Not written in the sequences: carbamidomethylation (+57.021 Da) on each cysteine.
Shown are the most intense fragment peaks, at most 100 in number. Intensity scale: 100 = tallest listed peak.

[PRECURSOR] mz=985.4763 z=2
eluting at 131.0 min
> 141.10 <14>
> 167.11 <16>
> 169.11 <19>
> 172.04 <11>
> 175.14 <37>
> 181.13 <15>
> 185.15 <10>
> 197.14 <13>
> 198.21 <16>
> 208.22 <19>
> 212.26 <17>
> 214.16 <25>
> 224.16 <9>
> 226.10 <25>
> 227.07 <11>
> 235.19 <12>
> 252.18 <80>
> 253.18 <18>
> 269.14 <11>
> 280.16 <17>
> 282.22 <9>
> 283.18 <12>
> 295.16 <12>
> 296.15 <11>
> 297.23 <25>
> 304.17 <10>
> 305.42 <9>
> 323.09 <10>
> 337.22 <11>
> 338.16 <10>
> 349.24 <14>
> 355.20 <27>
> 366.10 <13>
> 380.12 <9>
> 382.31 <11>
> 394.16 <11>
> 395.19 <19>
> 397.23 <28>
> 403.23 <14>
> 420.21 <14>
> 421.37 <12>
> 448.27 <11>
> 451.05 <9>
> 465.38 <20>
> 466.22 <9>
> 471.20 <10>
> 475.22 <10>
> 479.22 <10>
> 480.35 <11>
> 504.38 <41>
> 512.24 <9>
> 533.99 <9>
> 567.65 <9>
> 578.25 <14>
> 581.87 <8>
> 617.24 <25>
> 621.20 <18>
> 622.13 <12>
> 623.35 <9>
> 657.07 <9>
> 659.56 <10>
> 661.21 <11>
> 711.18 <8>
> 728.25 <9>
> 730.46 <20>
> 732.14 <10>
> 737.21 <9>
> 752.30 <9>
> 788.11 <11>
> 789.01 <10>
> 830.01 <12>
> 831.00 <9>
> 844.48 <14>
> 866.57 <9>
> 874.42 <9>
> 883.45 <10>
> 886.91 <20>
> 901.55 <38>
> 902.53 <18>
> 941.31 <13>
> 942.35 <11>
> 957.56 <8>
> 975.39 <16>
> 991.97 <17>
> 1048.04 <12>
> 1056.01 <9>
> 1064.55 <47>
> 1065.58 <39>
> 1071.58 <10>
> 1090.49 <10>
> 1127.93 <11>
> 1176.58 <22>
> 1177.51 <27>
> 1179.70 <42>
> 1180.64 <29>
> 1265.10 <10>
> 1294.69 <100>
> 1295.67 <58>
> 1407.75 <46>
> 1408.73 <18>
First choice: VNT[Phospho]PAIDDYGNLITVER - confident
Mods: phosphorylation on T3 | Elemental formula: C82H133N22O32P | Matched intensity: 39% | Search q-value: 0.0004 | From protein: Activator of SKN7 protein 10 (ASK10, P48361) | Measured neutral mass: 1968.938 Da
Fragment annotation: 175.14 = y1, 304.17 = y2, 403.23 = y3, 504.38 = y4, 730.46 = y6, 844.48 = y7, 901.55 = y8, 1064.55 = y9, 1179.70 = y10, 1294.69 = y11, 1407.75 = y12, 214.16 = b2, 395.19 = b3, 197.14 = b2-NH3, 297.23 = b3-H3PO4, 394.16 = b4-H3PO4, 475.22 = b4-NH3, 902.53 = y8 iso1, 1065.58 = y9 iso1, 1180.64 = y10 iso1, 1295.67 = y11 iso1, 1408.73 = y12 iso1

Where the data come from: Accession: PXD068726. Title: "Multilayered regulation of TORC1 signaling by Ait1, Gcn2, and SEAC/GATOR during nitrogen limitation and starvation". organism=Saccharomyces cerevisiae. The enzyme used for digestion was trypsin. What were the spectra measured on? Orbitrap Fusion Lumos. Fragment m/z values are accurate only to about 0.5.